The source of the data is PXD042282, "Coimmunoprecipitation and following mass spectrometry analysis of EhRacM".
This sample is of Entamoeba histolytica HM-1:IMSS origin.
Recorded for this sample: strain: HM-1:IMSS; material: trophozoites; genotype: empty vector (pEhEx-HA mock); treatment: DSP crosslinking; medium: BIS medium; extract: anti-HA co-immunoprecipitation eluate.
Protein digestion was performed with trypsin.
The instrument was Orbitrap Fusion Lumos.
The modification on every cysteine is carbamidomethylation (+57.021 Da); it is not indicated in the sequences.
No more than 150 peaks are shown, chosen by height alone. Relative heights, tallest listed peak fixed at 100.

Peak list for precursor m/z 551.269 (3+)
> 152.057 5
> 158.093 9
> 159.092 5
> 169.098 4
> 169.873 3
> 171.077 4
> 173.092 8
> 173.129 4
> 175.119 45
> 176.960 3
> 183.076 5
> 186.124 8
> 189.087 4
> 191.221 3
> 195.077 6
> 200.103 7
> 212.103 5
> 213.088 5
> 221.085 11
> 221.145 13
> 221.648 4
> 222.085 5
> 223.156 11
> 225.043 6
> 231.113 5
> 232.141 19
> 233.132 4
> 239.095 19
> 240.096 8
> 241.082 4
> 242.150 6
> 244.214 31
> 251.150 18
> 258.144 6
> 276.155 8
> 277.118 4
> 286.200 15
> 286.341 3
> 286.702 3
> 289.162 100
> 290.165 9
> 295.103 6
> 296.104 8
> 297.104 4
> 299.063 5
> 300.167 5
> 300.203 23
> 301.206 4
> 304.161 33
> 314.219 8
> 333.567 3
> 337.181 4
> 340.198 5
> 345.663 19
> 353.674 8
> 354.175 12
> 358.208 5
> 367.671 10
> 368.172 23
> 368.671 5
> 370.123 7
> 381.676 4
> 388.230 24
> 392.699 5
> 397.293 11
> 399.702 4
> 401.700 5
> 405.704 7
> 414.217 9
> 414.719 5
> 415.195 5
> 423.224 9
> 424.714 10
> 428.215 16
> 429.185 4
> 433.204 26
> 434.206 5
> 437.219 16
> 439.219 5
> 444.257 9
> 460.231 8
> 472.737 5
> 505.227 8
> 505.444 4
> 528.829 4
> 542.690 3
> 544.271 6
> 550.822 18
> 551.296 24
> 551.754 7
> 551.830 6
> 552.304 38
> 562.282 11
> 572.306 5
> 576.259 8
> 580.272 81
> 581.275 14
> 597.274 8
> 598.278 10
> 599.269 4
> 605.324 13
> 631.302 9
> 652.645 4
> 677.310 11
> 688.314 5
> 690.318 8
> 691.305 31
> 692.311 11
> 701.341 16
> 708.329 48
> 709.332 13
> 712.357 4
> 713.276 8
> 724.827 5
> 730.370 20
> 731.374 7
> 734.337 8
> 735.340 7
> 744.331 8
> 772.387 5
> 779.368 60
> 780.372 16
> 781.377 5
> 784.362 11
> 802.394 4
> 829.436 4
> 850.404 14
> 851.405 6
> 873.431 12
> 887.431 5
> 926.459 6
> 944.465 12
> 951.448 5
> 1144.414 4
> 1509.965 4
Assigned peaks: 175.12 is y1 +R, 304.16 is y2 +E, 433.20 is y3 +E, 580.27 is y4 +F, 708.33 is y5 +Q, 779.37 is y6 +A, 850.40 is y7 +A, 951.45 is y8 +T, 186.12 is b2 +GK, 314.22 is b3 +K, 572.31 is b5 +EE, 701.34 is b6 +E, 802.39 is b7 +T, 401.70 is b7(2+), 873.43 is b8 +A, 437.22 is b8(2+), 944.47 is b9 +A, 472.74 is b9(2+), 158.09 is y1-17, 415.20 is y3-18, 690.32 is y5-18, 691.31 is y5-17, 345.66 is y5-18(2+), 381.68 is y6-17(2+), 169.10 is b2-17, 392.70 is b7-18(2+), 428.22 is b8-18(2+), 926.46 is b9-18, 173.09 is int. TA, 200.10 is int. AQ, 258.14 is int. KE, 277.12 is int. FE, 434.21 is y3 13C, 581.28 is y4 13C, 692.31 is y5-17 13C, 709.33 is y5 13C, 780.37 is y6 13C, 781.38 is y6 13C2, 851.41 is y7 13C
Peptide call: GKKEEETAAQFEER
Confidence: 99%
Other possibilities: -
Chemical formula: C69H110N20O27
Explained intensity: 40%
Source protein: Calponin-homology (CH) domain-containing protein (EHI_154330, C4M596)
Location: 756-769
Measured neutral mass: 1650.785 Da
Order not shown by the fragments: G1-K2